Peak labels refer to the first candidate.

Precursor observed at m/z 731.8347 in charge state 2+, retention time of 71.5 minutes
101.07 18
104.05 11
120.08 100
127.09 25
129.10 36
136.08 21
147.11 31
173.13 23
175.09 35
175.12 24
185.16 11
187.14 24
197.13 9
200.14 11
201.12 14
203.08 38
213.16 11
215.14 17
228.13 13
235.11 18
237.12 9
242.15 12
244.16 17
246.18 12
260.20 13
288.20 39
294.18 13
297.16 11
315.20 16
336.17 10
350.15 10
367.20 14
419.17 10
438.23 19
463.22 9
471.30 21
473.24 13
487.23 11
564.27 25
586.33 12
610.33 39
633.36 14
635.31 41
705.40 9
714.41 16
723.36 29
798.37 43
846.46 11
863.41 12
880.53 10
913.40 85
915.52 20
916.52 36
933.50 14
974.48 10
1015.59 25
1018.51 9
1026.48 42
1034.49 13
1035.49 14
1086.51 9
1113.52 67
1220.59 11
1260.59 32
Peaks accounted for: y1 = 175.12 | y5 = 564.27 | y6 = 635.31 | y7 = 798.37 | y8 = 913.40 | y9 = 1026.48 | y10 = 1113.52 | y11 = 1260.59 | b2 = 203.08 | b3 = 350.15 | b4-H2O = 419.17 | a2 = 175.09 | internal-SL-CO = 173.13 | internal-SL = 201.12 | internal-FS = 235.11 | internal-FSLD = 463.22 | imm M = 104.05 | imm F = 120.08 | imm Y = 136.08
Best match: AMFSLDYASNSTR
Confidence: firm, 99%
Calculated monoisotopic mass: 1461.6558 Da | Bonds covered: 8 of 12 | Residues the ladder does not order: A1-M2, S9-T12

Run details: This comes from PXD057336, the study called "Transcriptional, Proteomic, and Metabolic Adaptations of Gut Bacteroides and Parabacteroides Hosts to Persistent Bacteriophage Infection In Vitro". Proteins were proteolysed with trypsin. These are HCD spectra acquired on Orbitrap Exploris 480.